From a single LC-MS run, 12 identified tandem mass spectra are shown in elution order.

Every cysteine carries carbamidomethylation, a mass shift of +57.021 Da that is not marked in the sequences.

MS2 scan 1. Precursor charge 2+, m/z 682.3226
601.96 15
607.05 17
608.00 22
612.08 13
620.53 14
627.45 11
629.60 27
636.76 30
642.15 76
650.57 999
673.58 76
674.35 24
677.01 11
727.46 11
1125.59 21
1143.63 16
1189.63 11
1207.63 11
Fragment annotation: b5 (627.45) | p-H2O²⁺ (673.58)
Proposed peptides:
* RNELNQM[Oxidation]ASER [0.90]

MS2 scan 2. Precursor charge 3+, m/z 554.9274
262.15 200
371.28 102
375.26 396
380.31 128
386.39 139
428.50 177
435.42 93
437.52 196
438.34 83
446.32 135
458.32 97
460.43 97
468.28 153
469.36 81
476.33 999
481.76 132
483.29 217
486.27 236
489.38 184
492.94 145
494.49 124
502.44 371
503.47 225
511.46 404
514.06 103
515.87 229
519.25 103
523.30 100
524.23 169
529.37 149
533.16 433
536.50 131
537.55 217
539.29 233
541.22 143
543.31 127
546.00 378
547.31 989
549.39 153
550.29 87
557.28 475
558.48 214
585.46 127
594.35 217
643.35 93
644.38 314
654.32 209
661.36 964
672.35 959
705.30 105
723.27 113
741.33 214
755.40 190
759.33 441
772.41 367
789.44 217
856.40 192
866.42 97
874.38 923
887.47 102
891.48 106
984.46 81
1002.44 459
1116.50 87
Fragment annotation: y2 (262.15) | y3 (375.26) | y4 (476.33) | y5 (547.31) | y6 (661.36) | y7 (789.44) | b4 (486.27) | b5 (557.28) | b6 (672.35) | b7 (759.33) | b7²⁺ (380.31) | b8 (874.38) | b9 (1002.44) | b10 (1116.50) | b11²⁺ (594.35) | y6-H2O (643.35) | y8-NH3 (887.47) | b4-H2O (468.28) | b5-H2O (539.29) | b6-H2O (654.32) | b7-H2O (741.33) | b7-H2O²⁺ (371.28) | b8-H2O (856.40) | b9-H2O (984.46) | b11-H2O²⁺ (585.46) | b5 13C (558.48)
Proposed peptides:
* EREAADSDQNATISR [0.99]

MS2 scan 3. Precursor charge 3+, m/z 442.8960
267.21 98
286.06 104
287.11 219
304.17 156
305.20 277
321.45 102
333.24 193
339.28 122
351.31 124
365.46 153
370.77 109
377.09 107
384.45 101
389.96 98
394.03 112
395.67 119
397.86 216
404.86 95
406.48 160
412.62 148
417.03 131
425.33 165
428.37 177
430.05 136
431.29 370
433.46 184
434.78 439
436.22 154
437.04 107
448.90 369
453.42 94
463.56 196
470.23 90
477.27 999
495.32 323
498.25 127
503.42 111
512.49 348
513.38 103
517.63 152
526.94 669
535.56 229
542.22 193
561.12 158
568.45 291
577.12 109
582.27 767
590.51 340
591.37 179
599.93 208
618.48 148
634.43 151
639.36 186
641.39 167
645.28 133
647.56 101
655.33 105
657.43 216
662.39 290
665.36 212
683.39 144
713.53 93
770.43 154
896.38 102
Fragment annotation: y4 (431.29) | y5 (568.45) | y6 (665.36) | y6²⁺ (333.24) | y9²⁺ (512.49) | y10²⁺ (590.51) | b2 (304.17) | b5 (662.39) | b7 (896.38) | b7²⁺ (448.90) | b8²⁺ (477.27) | b9²⁺ (526.94)
Proposed peptides:
* FRPCTPHGVQK [0.99]

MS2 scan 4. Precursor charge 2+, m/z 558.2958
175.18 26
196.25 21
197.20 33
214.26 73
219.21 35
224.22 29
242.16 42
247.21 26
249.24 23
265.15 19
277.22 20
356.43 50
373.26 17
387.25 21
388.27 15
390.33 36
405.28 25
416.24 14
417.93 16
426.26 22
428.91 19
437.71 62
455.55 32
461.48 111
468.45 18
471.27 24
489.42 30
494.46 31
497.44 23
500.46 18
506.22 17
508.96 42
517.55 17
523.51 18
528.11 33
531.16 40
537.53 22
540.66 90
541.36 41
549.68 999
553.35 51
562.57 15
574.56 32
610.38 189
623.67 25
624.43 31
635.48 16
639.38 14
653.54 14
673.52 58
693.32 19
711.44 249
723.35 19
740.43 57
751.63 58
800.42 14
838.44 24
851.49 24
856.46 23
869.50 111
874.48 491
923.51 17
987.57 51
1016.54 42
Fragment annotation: y1 (175.18) | y3 (390.33) | y4 (553.35) | y5 (610.38) | y6 (711.44) | y6²⁺ (356.43) | y7 (874.48) | y8 (987.57) | y8²⁺ (494.46) | b2 (242.16) | b3 (405.28) | y7-H2O (856.46) | b2-H2O (224.22) | b3-H2O (387.25) | b8-H2O (923.51) | a2 (214.26) | p-H2O²⁺ (549.68)
Proposed peptides:
* QLYTGYSKR [0.99]

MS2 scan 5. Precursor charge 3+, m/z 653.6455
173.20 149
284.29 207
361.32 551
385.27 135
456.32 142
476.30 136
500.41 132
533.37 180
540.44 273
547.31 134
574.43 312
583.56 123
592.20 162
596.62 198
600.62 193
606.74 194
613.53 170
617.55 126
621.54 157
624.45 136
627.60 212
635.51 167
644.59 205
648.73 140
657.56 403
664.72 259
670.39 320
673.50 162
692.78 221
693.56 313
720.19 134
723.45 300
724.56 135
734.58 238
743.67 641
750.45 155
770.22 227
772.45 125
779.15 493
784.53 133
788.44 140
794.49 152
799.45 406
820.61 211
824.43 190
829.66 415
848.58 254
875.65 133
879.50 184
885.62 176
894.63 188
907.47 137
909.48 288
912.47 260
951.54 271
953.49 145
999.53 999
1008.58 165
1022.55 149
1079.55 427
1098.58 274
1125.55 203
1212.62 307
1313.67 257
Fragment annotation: y2 (361.32) | y3 (476.30) | y4 (533.37) | y5 (670.39) | y6 (799.45) | y7 (912.47) | y8 (999.53) | y8²⁺ (500.41) | y9 (1098.58) | y10 (1212.62) | y10²⁺ (606.74) | y11 (1313.67) | y11²⁺ (657.56) | y12²⁺ (692.78) | y13²⁺ (743.67) | y14²⁺ (779.15) | y15²⁺ (829.66) | y16³⁺ (596.62) | b2 (173.20) | y15-H2O²⁺ (820.61) | b4-H2O (385.27)
Proposed peptides:
* ATETATATNVSIEHGDWR [0.99]

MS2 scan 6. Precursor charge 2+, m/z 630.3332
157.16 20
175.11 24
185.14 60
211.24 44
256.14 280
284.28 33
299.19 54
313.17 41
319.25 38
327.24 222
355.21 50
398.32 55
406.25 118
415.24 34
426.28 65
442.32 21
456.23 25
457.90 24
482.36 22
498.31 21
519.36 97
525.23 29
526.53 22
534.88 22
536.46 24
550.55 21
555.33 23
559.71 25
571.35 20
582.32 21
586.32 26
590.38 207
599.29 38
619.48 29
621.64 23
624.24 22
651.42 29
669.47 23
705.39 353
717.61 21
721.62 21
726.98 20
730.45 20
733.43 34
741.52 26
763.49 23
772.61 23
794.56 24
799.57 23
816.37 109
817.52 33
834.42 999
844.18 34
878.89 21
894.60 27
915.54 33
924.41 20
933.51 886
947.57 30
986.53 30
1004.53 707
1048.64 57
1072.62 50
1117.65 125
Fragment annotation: y1 (175.11) | y3 (319.25) | y4 (406.25) | y5 (519.36) | y6 (590.38) | y7 (705.39) | y8 (834.42) | y9 (933.51) | y10 (1004.53) | y11 (1117.65) | b3 (256.14) | b4 (327.24) | b5 (426.28) | b6 (555.33) | b8 (741.52) | y1-H2O (157.16) | y8-H2O (816.37) | y9-H2O (915.54) | y10-H2O (986.53) | b10-NH3 (924.41) | a4 (299.19) | a5 (398.32) | y8-H2O 13C (817.52)
Proposed peptides:
* AALAVEDALSGSR [0.99]

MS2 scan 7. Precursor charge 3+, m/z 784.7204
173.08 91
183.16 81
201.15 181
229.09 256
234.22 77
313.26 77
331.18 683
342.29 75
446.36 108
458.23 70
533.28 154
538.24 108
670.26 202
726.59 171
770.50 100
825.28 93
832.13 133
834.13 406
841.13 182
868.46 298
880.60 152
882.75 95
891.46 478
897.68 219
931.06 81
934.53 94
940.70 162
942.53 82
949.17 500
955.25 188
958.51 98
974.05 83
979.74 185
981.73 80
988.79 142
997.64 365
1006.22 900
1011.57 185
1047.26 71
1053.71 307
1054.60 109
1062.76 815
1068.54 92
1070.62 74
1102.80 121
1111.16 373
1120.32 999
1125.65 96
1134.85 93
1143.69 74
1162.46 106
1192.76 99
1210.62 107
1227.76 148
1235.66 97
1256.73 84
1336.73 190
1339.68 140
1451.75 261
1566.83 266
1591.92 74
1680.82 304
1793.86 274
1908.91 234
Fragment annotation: y2 (234.22) | y3 (331.18) | y4 (446.36) | y5 (533.28) | y6 (670.26) | y8 (868.46) | y10 (1210.62) | y11 (1339.68) | y14²⁺ (834.13) | y15²⁺ (891.46) | y16²⁺ (949.17) | y17²⁺ (1006.22) | y18²⁺ (1062.76) | y19²⁺ (1120.32) | b2 (229.09) | b3 (342.29) | b17²⁺ (1011.57) | y3-H2O (313.26) | y18-H2O²⁺ (1053.71) | y19-H2O²⁺ (1111.16) | a2 (201.15)
Proposed peptides:
* IDLNDDTLLERWPTHSDPSK [0.99]

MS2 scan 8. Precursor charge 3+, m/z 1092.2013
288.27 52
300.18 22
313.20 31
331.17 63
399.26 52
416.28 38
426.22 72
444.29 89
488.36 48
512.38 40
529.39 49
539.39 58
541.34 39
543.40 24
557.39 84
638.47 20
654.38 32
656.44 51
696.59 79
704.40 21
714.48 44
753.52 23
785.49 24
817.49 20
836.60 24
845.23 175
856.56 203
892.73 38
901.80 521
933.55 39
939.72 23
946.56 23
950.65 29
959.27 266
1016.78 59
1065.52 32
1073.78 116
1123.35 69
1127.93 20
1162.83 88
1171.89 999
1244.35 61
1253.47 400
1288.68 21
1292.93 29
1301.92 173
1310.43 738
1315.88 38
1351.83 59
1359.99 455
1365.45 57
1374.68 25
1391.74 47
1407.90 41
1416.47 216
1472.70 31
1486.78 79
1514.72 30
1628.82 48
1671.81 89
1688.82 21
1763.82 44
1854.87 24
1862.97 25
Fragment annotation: y2 (288.27) | y4 (488.36) | y6 (714.48) | y7 (785.49) | y8 (856.56) | y12 (1391.74) | y15 (1688.82) | y15²⁺ (845.23) | y16²⁺ (901.80) | y17²⁺ (959.27) | y18²⁺ (1016.78) | y19²⁺ (1073.78) | y20²⁺ (1123.35) | y21²⁺ (1171.89) | y22²⁺ (1253.47) | y23²⁺ (1310.43) | y24²⁺ (1359.99) | y25²⁺ (1416.47) | y26²⁺ (1472.70) | b4 (331.17) | b5 (444.29) | b6 (557.39) | b7 (656.44) | b9 (933.55) | y3-H2O (399.26) | y12-NH3 (1374.68) | y15-NH3 (1671.81) | y21-H2O²⁺ (1162.83) | b4-H2O (313.20) | b5-H2O (426.22) | b6-H2O (539.39) | b7-H2O (638.47) | b8-NH3 (753.52) | a5 (416.28) | a6 (529.39)
Proposed peptides:
* SGGELLVNYPVNDDLPAEYRTDAAPEAELR [0.99]

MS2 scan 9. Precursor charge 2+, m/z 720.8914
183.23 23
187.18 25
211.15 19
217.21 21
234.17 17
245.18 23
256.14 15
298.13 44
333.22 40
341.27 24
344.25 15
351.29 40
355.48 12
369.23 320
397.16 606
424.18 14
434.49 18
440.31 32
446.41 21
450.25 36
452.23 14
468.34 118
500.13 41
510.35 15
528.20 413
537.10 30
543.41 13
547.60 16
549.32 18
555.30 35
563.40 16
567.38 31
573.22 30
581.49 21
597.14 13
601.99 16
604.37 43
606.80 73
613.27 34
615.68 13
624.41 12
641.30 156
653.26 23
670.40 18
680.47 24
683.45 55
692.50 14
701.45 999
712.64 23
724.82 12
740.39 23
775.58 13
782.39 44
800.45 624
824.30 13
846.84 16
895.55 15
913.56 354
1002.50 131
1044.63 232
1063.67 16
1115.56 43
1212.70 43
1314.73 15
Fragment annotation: y2 (234.17) | y3 (333.22) | y4 (446.41) | y6 (604.37) | y7 (701.45) | y7²⁺ (351.29) | y8 (800.45) | y9 (913.56) | y10 (1044.63) | b2 (183.23) | b3 (298.13) | b4 (397.16) | b5 (528.20) | b6 (641.30) | b7 (740.39) | y2-NH3 (217.21) | y7-H2O (683.45) | y8-H2O (782.39) | a4 (369.23) | a5 (500.13) | a6 (613.27)
Proposed peptides:
* [Gln->pyro-Glu]-QADVMIVPGTIVSK [0.99]

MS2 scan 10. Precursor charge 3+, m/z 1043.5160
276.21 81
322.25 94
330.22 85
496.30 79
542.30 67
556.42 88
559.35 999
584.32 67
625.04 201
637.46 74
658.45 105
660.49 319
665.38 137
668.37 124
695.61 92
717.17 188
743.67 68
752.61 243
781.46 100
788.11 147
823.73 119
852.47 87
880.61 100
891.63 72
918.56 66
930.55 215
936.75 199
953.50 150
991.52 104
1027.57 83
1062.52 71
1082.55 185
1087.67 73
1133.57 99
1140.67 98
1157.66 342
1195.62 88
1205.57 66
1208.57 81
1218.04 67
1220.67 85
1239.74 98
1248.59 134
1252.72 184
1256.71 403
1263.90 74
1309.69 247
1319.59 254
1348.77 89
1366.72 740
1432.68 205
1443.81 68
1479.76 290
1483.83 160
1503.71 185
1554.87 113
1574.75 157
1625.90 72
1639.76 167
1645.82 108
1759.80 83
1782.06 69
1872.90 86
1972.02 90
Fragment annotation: y2 (276.21) | y5 (559.35) | y6 (658.45) | y9 (930.55) | y11 (1157.66) | y12 (1256.71) | y14 (1483.83) | y15 (1554.87) | y16 (1625.90) | b6 (665.38) | b10 (991.52) | b10²⁺ (496.30) | b11 (1062.52) | b12 (1133.57) | b13 (1248.59) | b13²⁺ (625.04) | b14 (1319.59) | b14²⁺ (660.49) | b15 (1432.68) | b15²⁺ (717.17) | b16 (1503.71) | b16²⁺ (752.61) | b17 (1574.75) | b17²⁺ (788.11) | b18 (1645.82) | b18²⁺ (823.73) | b19 (1759.80) | b19²⁺ (880.61) | b20 (1872.90) | b21 (1972.02) | y5-NH3 (542.30) | y10-NH3 (1027.57) | y11-NH3 (1140.67) | y12-NH3 (1239.74) | b3-H2O (322.25) | b16-H2O²⁺ (743.67) | a6 (637.46)
Proposed peptides:
* DSHPDLPGGDAADALAAANIVLNGNTVPGETR [0.99]

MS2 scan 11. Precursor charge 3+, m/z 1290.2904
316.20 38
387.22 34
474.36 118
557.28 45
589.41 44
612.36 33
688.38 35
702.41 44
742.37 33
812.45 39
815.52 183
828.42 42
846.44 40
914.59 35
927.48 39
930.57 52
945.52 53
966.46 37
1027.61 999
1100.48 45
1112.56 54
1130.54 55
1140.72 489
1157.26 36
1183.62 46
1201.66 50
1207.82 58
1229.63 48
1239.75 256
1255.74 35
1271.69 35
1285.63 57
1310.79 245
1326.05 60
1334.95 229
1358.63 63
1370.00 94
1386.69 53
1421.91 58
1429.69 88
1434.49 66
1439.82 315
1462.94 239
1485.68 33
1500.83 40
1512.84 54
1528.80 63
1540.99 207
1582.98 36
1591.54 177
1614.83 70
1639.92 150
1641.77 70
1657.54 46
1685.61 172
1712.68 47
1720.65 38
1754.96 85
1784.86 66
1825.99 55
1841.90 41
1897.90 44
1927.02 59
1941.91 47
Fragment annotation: y4 (474.36) | y5 (589.41) | y6 (702.41) | y7 (815.52) | y8 (930.57) | y9 (1027.61) | y10 (1140.72) | y11 (1239.75) | y12 (1310.79) | y13 (1439.82) | y15 (1639.92) | y16 (1754.96) | y17 (1825.99) | y18 (1927.02) | y25²⁺ (1334.95) | y26²⁺ (1370.00) | y28²⁺ (1434.49) | y29²⁺ (1462.94) | y31²⁺ (1540.99) | y32²⁺ (1591.54) | y34²⁺ (1685.61) | b6 (557.28) | b7 (688.38) | b9 (846.44) | b10 (945.52) | b13 (1130.54) | b14 (1201.66) | b9-H2O (828.42) | b10-H2O (927.48) | b13-H2O (1112.56) | b14-H2O (1183.62) | b25-H2O²⁺ (1157.26)
Proposed peptides:
* IADEAGMTGVGGAAPSAHYGETADTVEAVLPDLLDAVER [0.99]

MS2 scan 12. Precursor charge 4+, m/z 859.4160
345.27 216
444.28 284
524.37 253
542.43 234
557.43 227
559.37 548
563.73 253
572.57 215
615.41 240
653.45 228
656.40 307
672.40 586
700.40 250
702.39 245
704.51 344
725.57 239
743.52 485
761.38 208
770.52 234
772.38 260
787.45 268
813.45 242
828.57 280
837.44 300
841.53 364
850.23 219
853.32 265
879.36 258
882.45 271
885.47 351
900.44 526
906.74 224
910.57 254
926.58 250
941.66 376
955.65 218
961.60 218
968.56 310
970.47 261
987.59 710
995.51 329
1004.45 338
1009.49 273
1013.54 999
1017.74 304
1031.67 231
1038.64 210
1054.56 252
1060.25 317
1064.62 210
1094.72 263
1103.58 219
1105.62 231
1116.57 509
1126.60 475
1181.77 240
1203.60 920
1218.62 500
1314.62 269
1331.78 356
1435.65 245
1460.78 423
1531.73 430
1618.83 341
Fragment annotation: y3 (345.27) | y4 (444.28) | y5 (559.37) | y6 (672.40) | y7 (743.52) | y9 (987.59) | y10 (1116.57) | y11 (1203.60) | y12 (1331.78) | y13 (1460.78) | y14 (1531.73) | y15 (1618.83) | y21²⁺ (1105.62) | b6 (656.40) | b8 (900.44) | b9 (1013.54) | b10 (1126.60) | y5-NH3 (542.43) | y7-H2O (725.57) | y8-NH3 (841.53) | y9-NH3 (970.47) | y12-NH3 (1314.62) | b9-H2O (995.51) | b8-H2O or y16-H2O²⁺ (882.45)
Proposed peptides:
* AEVQDIDEIIVSLGGNYSAEQSEEDAIDVLGR [0.99]

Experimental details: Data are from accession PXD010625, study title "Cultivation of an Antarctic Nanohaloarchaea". Recorded for this sample: run type: fraction series; organism: Candidatus Nanohaloarchaeum antarcticus with Halorubrum lacusprofundi (enrichment co-culture); material: cells (whole cell protein extract); extract: SDS-PAGE gel slice, in-gel trypsin digest; fraction: gel slice below 52 kDa. Proteins were proteolysed with trypsin. Mass spectrometer: Orbitrap Fusion Lumos. MS2 resolution: low (0.5 m/z tolerance).